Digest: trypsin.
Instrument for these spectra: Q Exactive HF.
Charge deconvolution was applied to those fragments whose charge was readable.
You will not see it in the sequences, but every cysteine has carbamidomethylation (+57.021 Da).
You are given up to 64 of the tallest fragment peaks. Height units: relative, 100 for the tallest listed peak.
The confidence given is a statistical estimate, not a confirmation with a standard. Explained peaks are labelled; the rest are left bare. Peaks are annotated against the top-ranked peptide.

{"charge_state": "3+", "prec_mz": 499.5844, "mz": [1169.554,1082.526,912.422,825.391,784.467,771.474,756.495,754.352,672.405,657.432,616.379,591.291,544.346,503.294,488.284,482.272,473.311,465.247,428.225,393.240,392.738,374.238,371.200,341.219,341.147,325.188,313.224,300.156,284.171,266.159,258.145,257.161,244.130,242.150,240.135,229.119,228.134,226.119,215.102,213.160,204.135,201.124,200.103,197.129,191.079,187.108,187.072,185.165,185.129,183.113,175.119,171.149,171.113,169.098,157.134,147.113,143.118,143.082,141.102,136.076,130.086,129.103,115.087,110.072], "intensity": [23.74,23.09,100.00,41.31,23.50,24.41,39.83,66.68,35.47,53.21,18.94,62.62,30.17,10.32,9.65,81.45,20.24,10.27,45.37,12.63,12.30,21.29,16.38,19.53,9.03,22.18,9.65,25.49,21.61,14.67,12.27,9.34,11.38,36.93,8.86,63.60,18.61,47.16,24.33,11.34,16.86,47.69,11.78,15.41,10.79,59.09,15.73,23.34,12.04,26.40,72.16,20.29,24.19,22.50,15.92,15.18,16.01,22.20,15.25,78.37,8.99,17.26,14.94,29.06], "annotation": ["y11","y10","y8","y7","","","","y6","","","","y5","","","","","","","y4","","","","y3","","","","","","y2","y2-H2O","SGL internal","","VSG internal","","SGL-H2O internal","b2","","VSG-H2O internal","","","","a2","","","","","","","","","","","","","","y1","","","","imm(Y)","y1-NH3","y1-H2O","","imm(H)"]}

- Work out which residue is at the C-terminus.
  That is lysine (K).

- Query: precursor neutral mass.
  1495.731 Da. Working: subtract the proton mass 1.00728 from the m/z, then multiply by 3.

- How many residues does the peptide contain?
  The peptide has 14 residues.

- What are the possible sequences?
  #1 IDVSGLSAYYGSHK 0.99